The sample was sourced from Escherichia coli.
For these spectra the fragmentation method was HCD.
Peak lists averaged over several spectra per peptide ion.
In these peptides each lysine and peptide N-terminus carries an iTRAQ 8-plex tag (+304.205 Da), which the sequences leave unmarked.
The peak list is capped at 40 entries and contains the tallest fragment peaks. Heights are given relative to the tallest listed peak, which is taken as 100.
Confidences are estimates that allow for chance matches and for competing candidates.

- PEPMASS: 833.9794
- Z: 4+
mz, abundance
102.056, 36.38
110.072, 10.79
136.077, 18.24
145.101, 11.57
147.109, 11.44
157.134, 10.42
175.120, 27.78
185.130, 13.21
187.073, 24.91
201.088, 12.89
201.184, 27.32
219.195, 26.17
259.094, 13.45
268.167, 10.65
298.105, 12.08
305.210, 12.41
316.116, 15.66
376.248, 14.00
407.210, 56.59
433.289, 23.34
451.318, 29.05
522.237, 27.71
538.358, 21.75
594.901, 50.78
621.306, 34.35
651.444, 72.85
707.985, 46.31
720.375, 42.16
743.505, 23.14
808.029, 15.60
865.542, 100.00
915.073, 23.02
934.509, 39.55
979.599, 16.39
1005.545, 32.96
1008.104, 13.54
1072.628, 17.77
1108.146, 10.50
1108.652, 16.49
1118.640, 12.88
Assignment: AGKPLLIIAEDVEGEALATLVVN[Deamidated]TMR - near certain, 99%
Elemental formula: C134[13C]14H254N36[15N]2O45S
Intensity explained: 75%
Protein: Chaperonin GroEL (groEL, P0A6F5)
Taxon: Escherichia coli
Residues the ladder does not order: G2-K3, P4-L5, D11-V12, T19-L20, T24-M25
Fragment annotation: 102.056 is imm E, 157.134 is internal-IA-CO, 175.120 is y1, 185.130 is internal-IA, 187.073 is internal-EG, 201.088 is internal-AE, 298.105 is internal-AED-H2O, 305.210 is intact tag, 316.116 is internal-AED, 376.248 is b1, 407.210 is y3, 433.289 is b3++, 522.237 is y4, 538.358 is b5++, 594.901 is b6++, 621.306 is y5, 651.444 is b7++, 707.985 is b8++, 720.375 is y6, 743.505 is b9++, 808.029 is b10++, 915.073 is b12++, 934.509 is y8, 979.599 is b13++, 1005.545 is y9, 1008.104 is b14++, 1072.628 is b15++, 1108.146 is b16++, 1108.652 is b16++ iso1, 1118.640 is y10